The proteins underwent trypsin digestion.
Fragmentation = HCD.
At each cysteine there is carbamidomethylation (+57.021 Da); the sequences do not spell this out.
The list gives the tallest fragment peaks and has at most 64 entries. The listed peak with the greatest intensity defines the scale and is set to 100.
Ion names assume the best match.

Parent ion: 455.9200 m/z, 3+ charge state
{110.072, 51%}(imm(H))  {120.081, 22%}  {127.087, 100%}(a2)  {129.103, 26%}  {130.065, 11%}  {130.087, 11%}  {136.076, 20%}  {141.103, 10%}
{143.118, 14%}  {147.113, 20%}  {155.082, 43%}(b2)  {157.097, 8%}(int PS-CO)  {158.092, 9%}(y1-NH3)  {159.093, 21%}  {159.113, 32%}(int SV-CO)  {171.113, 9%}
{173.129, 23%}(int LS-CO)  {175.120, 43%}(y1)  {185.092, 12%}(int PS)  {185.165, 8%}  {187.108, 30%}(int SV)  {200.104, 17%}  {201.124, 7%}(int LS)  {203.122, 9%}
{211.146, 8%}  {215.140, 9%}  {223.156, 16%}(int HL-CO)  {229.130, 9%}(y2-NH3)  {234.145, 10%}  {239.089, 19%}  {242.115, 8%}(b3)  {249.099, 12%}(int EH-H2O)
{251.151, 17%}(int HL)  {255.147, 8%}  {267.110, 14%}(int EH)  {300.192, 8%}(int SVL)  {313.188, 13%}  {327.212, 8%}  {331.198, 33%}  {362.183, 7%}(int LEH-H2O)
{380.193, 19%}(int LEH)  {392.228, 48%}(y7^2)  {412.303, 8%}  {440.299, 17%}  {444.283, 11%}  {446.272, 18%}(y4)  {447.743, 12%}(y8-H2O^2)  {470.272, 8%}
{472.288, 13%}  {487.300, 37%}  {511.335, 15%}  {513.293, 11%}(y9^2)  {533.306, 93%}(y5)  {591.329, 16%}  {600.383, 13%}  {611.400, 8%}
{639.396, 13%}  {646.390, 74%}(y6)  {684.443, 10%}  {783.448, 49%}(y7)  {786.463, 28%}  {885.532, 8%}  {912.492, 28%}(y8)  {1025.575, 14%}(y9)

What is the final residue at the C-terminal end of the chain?
It is arginine (R).

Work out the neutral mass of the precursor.
It comes to 1364.738 Da, via (m/z − 1.00728) × 3.

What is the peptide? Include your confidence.
GPSVLEHLSSLAR
Confidence in the match: 99%
Lower-ranked matches: none close

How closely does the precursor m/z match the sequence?
Using the theoretical m/z of 455.9210, one obtains an error of -2.2 ppm.

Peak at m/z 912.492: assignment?
That's y8 at m/z 912.492, in other words the last 8 residues (EHLSSLAR), charge 1+.

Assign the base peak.
m/z: 127.087 | Ion: a2 | Description: the first 2 residues (GP), charge 1+, minus CO

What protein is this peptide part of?
Dynein axonemal heavy chain 1 (DNAH1, Q9P2D7), residues 427 to 439.